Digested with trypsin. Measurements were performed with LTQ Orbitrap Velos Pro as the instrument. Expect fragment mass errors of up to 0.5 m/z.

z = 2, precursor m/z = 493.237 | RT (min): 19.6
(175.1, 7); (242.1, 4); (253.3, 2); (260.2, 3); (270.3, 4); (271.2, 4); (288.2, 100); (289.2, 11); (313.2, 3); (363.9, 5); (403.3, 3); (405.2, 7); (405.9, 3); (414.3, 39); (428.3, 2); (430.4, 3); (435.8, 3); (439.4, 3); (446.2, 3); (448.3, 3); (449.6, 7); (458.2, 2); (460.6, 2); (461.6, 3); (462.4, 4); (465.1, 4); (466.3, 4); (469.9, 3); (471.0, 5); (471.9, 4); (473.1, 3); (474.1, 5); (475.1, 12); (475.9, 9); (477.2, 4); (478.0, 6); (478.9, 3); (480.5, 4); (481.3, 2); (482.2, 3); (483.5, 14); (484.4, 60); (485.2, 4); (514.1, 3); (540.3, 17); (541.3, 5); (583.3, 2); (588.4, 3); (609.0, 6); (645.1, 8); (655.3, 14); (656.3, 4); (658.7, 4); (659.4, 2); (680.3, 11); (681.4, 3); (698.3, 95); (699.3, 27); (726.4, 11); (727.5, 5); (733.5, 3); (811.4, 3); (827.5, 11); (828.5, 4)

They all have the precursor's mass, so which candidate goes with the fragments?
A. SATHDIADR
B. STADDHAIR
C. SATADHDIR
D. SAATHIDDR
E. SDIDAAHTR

C = SATADHDIR.

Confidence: high
Assignments: 175.1 (y(1)), 242.1 (b(3)-18), 260.2 (b(3)), 288.2 (y(2)), 313.2 (b(4)-18), 403.3 (y(3)), 414.3 (y(7)^2+), 446.2 (b(5)), 484.4 (precursor-18^2+), 540.3 (y(4)), 541.3 (y(4) isotope), 583.3 (b(6)), 655.3 (y(5)), 656.3 (y(5) isotope), 680.3 (b(7)-18), 681.4 (b(7)-18 isotope), 698.3 (b(7)), 699.3 (b(7) isotope), 726.4 (y(6)), 727.5 (y(6) isotope), 811.4 (b(8)), 827.5 (y(7)), 828.5 (y(7) isotope)